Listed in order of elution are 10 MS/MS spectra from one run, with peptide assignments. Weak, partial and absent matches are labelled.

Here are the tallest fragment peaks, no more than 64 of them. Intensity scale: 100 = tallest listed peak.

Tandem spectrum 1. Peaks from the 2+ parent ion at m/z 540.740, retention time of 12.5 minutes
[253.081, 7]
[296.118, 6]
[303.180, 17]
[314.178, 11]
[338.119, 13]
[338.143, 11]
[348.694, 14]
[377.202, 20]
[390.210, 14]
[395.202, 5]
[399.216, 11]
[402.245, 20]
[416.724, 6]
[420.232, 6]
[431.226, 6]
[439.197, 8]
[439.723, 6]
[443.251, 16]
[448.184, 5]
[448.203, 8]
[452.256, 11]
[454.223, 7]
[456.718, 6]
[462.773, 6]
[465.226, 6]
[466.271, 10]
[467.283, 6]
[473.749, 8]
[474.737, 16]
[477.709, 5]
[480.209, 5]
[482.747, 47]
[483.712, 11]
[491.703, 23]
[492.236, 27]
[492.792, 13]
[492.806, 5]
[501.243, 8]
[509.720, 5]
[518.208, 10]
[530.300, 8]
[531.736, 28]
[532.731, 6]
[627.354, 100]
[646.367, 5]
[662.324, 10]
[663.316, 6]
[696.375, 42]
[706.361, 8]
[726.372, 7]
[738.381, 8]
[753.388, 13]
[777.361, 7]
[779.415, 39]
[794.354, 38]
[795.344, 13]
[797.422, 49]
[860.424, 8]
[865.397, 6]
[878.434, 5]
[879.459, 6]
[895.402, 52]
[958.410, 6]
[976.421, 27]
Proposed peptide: NATS[Phospho]PQVQR
Match confidence: 99%
Order not shown by the fragments: N1-A2, Q8-R9
Marked peaks:
303.18,y2
314.18,y5++
348.69,y6-H3PO4++
399.22,y7-H3PO4++
402.25,y3
439.20,y7-H2O++
448.20,y7++
530.30,y4
531.74,precursor-H2O++
627.35,y5
696.38,y6-H3PO4
794.35,y6
797.42,y7-H3PO4
895.40,y7

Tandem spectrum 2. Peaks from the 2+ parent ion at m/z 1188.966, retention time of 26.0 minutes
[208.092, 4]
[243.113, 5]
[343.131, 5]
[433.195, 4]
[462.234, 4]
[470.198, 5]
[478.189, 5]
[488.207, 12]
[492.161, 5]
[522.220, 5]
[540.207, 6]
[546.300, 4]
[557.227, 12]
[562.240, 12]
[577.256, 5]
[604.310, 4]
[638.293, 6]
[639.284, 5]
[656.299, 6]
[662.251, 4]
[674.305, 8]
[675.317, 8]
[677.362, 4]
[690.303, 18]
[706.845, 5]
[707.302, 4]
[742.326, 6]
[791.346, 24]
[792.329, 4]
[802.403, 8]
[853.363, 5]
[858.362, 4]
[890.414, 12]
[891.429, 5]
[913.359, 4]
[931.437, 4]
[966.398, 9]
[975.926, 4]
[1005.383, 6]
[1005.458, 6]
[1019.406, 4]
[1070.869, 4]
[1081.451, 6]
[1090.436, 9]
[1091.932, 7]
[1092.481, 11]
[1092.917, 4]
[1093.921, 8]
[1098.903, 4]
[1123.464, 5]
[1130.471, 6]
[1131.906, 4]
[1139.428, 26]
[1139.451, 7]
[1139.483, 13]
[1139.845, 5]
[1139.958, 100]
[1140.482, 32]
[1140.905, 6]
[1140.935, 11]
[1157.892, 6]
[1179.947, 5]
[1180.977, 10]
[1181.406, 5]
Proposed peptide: NQSGTSVGT[Phospho]DEESDVTQEEER
Match confidence: 60%
Other candidates: NQSGTS[Phospho]VGTDEESDVTQEEER - 15%; NQSGTSVGTDEES[Phospho]DVTQEEER - 15%
These differ only in where the modification sits.
Marked peaks for the leading candidate:
243.11,b2
433.20,y3
470.20,b5-H2O
488.21,b5
557.23,b6-H2O
562.24,y4
656.30,b7-H2O
674.31,b7
690.30,y5
791.35,y6
890.41,y7
1005.46,y8
1092.48,y9
1139.96,precursor-H3PO4++
1179.95,precursor-H2O++

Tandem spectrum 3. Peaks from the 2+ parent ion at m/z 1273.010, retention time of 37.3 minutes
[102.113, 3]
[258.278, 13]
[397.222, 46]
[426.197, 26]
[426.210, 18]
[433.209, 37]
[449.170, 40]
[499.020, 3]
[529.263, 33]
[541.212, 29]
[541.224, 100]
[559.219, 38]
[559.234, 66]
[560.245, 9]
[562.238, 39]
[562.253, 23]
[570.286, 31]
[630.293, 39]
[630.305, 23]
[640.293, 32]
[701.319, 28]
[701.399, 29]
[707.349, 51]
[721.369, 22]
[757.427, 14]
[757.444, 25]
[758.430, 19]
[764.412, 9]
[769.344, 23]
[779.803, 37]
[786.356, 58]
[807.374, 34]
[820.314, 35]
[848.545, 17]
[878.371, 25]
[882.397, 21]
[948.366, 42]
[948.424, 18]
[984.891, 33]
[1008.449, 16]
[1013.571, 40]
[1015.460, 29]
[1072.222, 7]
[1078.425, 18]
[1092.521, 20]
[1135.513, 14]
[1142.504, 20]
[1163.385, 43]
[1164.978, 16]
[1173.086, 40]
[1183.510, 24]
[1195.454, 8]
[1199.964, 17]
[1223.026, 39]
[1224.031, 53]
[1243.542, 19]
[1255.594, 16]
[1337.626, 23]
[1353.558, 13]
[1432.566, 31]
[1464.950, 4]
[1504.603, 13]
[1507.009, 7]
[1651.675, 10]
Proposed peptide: ESGGLDVQGTAGS[Phospho]LDEEEEEEER
Match confidence: 80%
Other candidates: ESGGLDVQGT[Phospho]AGSLDEEEEEEER - 5%
These differ only in where the modification sits.
Marked peaks for the leading candidate:
426.20,b5-H2O
433.21,y3
541.22,b6-H2O
559.23,b6
562.25,y4
640.29,b7-H2O
769.34,b8-NH3
786.36,b8
984.89,y17-H2O++
1015.46,b11
1078.43,y8
1164.98,y21++
1199.96,y22-NH3++
1224.03,precursor-H3PO4++
1432.57,y12-H3PO4

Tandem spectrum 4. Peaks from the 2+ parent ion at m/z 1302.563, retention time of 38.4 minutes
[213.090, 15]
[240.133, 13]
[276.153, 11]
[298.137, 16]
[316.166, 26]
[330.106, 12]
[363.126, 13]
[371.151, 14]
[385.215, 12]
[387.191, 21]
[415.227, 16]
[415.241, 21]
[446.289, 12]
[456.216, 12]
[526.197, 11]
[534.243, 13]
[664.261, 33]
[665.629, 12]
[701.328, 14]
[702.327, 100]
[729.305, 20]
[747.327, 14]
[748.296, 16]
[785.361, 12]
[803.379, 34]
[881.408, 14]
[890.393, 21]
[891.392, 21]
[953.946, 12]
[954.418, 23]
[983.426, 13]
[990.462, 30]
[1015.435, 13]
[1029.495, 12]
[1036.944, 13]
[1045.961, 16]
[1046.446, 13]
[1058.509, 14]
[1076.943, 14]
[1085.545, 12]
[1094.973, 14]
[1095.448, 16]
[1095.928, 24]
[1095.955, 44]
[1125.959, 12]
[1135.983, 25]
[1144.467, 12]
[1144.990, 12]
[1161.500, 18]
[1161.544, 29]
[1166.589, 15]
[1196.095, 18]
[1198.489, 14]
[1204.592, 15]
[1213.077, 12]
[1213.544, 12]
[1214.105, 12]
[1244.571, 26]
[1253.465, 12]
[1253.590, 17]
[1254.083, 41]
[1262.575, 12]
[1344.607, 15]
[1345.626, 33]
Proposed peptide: AMIVPSS[Phospho]PSKT[Phospho]PEEVSTPAEEEK via the M+1 peak
Match confidence: 30%
Other candidates: AMIVPS[Phospho]S[Phospho]PSKTPEEVSTPAEEEK via the M+1 peak - 20%; AMIVPS[Phospho]SPSKT[Phospho]PEEVSTPAEEEK via the M+1 peak - 15%; AMIVPSSPS[Phospho]KT[Phospho]PEEVSTPAEEEK via the M+1 peak - 15%
These differ only in where the modification sits.
Marked peaks for the leading candidate:
276.15,y2
298.14,PAE internal
316.17,b3
387.19,y3-H2O
415.24,b4
534.24,y4
664.26,PSS[Phospho]PSK internal
702.33,y6
748.30,b7-H2O
785.36,y7-H2O
803.38,y7
890.39,y8
891.39,y8 13C
1045.96,y19-H3PO4++
1135.98,y20-NH3++
1144.47,y20++
1161.54,b11-H3PO4
1344.61,y12

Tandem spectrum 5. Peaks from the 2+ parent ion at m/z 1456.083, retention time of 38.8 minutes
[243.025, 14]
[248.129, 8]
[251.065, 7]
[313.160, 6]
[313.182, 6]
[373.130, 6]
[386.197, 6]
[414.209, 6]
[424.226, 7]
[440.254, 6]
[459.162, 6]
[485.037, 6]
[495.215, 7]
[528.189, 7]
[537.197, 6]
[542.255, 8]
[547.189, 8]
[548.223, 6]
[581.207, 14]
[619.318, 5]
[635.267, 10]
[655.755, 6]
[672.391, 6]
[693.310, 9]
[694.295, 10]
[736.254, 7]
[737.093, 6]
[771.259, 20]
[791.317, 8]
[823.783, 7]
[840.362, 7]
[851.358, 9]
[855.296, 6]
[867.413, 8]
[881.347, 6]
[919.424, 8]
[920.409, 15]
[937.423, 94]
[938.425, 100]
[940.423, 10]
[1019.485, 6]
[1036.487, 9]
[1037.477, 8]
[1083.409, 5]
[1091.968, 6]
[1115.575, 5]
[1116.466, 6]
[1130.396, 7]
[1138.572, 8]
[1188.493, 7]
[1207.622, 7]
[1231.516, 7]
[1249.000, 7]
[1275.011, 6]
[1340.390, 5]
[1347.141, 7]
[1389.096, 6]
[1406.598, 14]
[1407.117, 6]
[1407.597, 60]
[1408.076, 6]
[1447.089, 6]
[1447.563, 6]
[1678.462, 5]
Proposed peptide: RSS[Phospho]TSGDTEEEEEEEVVPFSSDEQK via the M+1 peak
Match confidence: 45%
Other candidates: RS[Phospho]STSGDTEEEEEEEVVPFSSDEQK via the M+1 peak - 30%; RSSTS[Phospho]GDTEEEEEEEVVPFSSDEQK via the M+1 peak - 5%
These differ only in where the modification sits.
Marked peaks for the leading candidate:
313.16,b3-H3PO4
386.20,y3-H2O
414.21,b4-H3PO4
581.21,b5-H2O
693.31,y6
771.26,b7
823.78,b14++
840.36,y7
855.30,b8-NH3
919.42,y8-H2O
920.41,y8-NH3
937.42,y8
938.43,y8 13C
1019.49,y9-NH3
1036.49,y9
1130.40,b10
1406.60,precursor-H3PO4++
1447.09,precursor-NH3++

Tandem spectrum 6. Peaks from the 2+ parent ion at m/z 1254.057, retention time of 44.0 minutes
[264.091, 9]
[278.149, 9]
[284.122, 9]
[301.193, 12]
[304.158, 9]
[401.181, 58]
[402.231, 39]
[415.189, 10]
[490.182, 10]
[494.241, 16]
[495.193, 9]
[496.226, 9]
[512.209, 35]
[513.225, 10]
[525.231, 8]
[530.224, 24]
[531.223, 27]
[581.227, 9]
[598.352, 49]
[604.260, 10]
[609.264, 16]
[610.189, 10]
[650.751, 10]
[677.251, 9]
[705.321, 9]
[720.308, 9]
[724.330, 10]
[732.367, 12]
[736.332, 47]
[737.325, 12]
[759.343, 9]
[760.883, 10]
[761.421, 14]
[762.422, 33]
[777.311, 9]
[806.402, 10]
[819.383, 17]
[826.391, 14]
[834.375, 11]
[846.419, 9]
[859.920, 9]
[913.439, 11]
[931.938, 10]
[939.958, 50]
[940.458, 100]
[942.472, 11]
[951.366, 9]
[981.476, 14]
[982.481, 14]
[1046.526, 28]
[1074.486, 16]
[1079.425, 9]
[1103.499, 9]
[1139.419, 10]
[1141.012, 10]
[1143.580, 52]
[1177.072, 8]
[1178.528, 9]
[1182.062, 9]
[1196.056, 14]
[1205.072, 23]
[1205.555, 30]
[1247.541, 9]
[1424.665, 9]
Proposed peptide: EPGYT[Phospho]PPGAGNQNPPGMYPVTGPK via the M+1 peak
Match confidence: 90%
Order not shown by the fragments: E1-G3, Y4-T5, P6-N13, P15-M17, P19-V20, T21-K24
Marked peaks:
284.12,b3
402.23,y4
530.22,b5-H3PO4
531.22,b5-H3PO4 13C
598.35,y6
610.19,b5-H2O
724.33,b7-H3PO4
761.42,y7
762.42,y7 13C
939.96,y19++
940.46,y19++ 13C
981.48,y20-H3PO4++
1046.53,y10
1143.58,y11

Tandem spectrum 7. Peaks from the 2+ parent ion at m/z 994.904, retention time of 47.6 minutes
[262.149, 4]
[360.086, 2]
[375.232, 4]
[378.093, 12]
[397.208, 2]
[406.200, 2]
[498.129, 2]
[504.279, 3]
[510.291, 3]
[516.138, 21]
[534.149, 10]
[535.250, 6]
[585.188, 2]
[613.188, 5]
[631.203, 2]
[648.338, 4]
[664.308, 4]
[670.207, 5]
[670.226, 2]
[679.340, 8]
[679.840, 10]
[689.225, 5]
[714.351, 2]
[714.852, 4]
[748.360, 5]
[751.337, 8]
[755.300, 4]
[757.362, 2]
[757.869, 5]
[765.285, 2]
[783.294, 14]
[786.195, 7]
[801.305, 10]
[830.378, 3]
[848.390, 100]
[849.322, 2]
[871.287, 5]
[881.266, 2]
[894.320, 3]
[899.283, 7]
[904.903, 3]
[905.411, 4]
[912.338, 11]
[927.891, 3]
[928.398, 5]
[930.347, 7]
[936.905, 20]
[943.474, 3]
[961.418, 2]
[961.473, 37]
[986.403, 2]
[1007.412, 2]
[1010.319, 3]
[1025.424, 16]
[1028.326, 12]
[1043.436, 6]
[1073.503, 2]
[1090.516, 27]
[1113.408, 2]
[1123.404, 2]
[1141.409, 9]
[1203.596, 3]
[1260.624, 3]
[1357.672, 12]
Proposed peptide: DDM[Oxidation]SS[Phospho]PGLELPSC[Carbamidomethyl]ELSR
Match confidence: 75%
Other candidates: DDM[Oxidation]S[Phospho]SPGLELPSC[Carbamidomethyl]ELSR - 25%
These differ only in where the modification sits.
Marked peaks for the leading candidate:
262.15,y2
360.09,b3-H2O
375.23,y3
378.09,b3
397.21,PGLE internal
504.28,y4
510.29,PGLEL internal
534.15,b5-H3PO4
631.20,b6-H3PO4
664.31,y5
679.34,y12++
679.84,y12++ 13C
751.34,y6
757.36,y14-H3PO4++
786.20,b7
801.31,b8-H3PO4
830.38,y7-H2O
848.39,y7
871.29,a8
881.27,b8-H2O
899.28,b8
930.35,b9-H3PO4
943.47,y8-H2O
961.47,y8
1010.32,b9-H2O
1028.33,b9
1043.44,b10-H3PO4
1073.50,y9-NH3
1090.52,y9
1113.41,a10
1123.40,b10-H2O
1141.41,b10
1203.60,y10
1260.62,y11
1357.67,y12

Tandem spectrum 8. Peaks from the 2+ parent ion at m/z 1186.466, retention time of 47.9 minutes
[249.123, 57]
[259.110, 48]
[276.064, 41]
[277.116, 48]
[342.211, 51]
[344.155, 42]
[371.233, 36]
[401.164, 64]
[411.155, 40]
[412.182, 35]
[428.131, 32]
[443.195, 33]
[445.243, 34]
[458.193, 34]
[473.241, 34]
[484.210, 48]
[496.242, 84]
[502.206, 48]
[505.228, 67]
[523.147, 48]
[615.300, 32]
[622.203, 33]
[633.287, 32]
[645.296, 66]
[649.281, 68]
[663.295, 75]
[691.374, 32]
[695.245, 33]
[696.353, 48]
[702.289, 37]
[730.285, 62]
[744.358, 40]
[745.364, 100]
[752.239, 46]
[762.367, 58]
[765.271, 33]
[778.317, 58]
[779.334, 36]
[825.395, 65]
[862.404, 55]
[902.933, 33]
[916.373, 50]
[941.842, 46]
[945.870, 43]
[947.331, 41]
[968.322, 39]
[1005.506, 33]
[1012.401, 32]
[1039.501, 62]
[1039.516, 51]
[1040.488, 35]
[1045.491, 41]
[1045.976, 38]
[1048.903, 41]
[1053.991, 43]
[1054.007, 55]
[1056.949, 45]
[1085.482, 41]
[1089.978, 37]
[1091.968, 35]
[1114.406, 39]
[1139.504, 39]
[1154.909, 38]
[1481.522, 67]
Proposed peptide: EFITGDVEPTDAESEWHS[Phospho]EN
Match confidence: 75%
Other candidates: EFITGDVEPTDAES[Phospho]EWHSEN - 10%
These differ only in where the modification sits.
Marked peaks for the leading candidate:
249.12,a2
259.11,b2-H2O
277.12,b2
473.24,b4-H2O
645.30,b6-H2O
663.30,b6
744.36,b7-H2O
752.24,y5
762.37,b7
968.32,y7
1481.52,y12

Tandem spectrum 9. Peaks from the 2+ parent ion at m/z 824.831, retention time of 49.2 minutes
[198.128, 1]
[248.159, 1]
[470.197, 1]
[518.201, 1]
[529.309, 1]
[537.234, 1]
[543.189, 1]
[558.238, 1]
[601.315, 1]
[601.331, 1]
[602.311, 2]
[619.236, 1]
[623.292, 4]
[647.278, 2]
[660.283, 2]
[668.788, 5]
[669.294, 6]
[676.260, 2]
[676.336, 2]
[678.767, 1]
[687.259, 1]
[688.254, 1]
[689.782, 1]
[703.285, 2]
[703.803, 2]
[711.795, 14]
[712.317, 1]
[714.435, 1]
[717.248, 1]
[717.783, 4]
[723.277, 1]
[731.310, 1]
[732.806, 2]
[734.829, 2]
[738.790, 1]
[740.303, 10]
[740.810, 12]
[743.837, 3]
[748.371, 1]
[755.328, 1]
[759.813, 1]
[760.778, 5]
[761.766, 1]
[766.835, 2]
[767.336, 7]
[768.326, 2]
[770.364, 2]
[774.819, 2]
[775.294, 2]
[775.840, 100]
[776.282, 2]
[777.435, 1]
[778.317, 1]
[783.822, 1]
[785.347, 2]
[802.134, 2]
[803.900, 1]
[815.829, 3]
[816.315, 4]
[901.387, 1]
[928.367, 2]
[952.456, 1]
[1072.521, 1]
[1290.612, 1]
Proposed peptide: unassigned

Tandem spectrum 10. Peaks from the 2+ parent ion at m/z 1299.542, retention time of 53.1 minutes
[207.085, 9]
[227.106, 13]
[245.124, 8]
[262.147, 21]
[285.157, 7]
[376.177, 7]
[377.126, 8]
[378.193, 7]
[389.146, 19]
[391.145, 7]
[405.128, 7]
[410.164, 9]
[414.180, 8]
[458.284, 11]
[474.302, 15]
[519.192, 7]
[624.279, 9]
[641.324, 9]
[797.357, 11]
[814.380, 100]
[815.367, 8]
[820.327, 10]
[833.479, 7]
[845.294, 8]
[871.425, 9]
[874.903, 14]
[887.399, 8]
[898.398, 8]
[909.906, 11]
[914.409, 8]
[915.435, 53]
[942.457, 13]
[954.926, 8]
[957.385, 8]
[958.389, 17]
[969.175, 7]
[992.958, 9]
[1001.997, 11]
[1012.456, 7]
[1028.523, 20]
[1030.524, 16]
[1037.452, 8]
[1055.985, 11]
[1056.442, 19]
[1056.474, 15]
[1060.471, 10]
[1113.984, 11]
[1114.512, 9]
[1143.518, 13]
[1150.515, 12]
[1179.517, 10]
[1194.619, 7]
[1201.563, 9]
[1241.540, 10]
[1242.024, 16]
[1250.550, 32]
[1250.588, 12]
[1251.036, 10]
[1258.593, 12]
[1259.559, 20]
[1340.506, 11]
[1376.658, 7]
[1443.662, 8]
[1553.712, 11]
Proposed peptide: LC[Carbamidomethyl]DFGSAS[Phospho]HVADNDITPY[Phospho]LVSR via the M+1 peak
Match confidence: 95%
Order not shown by the fragments: L1-D3, F4-V10, A11-D12, N13-D14, P17-Y18, L19-V20, S21-R22
Marked peaks:
245.12,y2-NH3
262.15,y2
389.15,b3
474.30,y4
797.36,y6-NH3
814.38,y6
820.33,b8-H3PO4
874.90,y15-H3PO4++
898.40,y7-NH3
915.44,y7
957.39,b9-H3PO4
958.39,b9-H3PO4 13C
1028.52,y8
1055.99,y19-H3PO4++
1056.44,b10-H3PO4
1340.51,b12
1443.66,y12

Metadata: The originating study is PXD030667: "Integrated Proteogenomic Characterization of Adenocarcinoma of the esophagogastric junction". Sample: Homo sapiens. The digestion used trypsin. Instrument used: autoflex.